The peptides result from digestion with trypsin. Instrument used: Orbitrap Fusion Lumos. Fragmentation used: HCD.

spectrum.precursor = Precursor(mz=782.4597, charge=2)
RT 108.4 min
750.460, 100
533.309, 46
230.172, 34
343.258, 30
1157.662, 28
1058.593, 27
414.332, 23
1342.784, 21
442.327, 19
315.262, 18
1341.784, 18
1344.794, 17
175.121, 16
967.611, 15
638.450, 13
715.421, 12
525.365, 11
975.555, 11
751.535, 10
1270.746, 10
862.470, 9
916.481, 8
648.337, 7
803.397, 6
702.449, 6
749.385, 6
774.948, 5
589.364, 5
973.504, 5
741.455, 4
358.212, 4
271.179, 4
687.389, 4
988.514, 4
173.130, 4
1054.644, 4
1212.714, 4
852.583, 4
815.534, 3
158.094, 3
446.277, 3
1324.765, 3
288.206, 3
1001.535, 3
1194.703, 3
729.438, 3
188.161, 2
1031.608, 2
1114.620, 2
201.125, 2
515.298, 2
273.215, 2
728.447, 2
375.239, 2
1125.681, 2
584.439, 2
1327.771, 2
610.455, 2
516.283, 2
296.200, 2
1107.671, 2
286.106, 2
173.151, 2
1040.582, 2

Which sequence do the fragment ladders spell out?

The 2+ precursor at m/z 782.4597 corresponds to a neutral mass of 1562.905 Da.

From a start of water plus a proton (19.018), the y ions read from the C-terminal end:
y1 175.121: +156.103 = R
y2 288.206: +113.085 = L/I
y3 375.239: +87.033 = S
y4 446.277: +71.038 = A
y5 533.309: +87.032 = S
y6 648.337: +115.028 = D
y7 749.385: +101.048 = T
y8 862.470: +113.085 = L/I
y9 975.555: +113.085 = L/I
Intact peptide (MH+) less the final y ion: 588.36 = a stretch of undetermined residues

The b-ion series, read from the N-terminus, with a start of 1.007 (one proton):
b1 343.258: +342.251 = L/I with the terminal +229.16
b2 442.327: +99.069 = V
b3 589.364: +147.037 = M(+15.99)
b4 702.449: +113.085 = L/I
b5 815.534: +113.085 = L/I
b7 1031.608: +216.074 = a gap, perhaps D + T, or E + S

The peptide in the match is (+229.16)-LVM(+15.99)LLTDSASIR, at 1562.890 Da by calculation. Telling L from I takes more than these masses.

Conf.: 99%
Peak labels: 175.12 is y1 | 288.21 is y2 | 375.24 is y3 | 446.28 is y4 | 533.31 is y5 | 648.34 is y6 | 749.39 is y7 | 862.47 is y8 | 975.56 is y9 | 343.26 is b1 | 442.33 is b2 | 589.36 is b3 | 702.45 is b4 | 815.53 is b5 | 1031.61 is b7 | 158.09 is y1-NH3 | 271.18 is y2-NH3 | 358.21 is y3-NH3 | 515.30 is y5-H2O | 516.28 is y5-NH3 | 1058.59 is y10-CH4SO | 1157.66 is y11-CH4SO | 525.37 is b3-CH4SO | 638.45 is b4-CH4SO | 751.54 is b5-CH4SO | 852.58 is b6-CH4SO | 967.61 is b7-CH4SO | 1054.64 is b8-CH4SO | 1125.68 is b9-CH4SO | 1212.71 is b10-CH4SO | 315.26 is a1 | 414.33 is a2 | 750.46 is parent-CH4SO^2+ | 230.17 is whole tag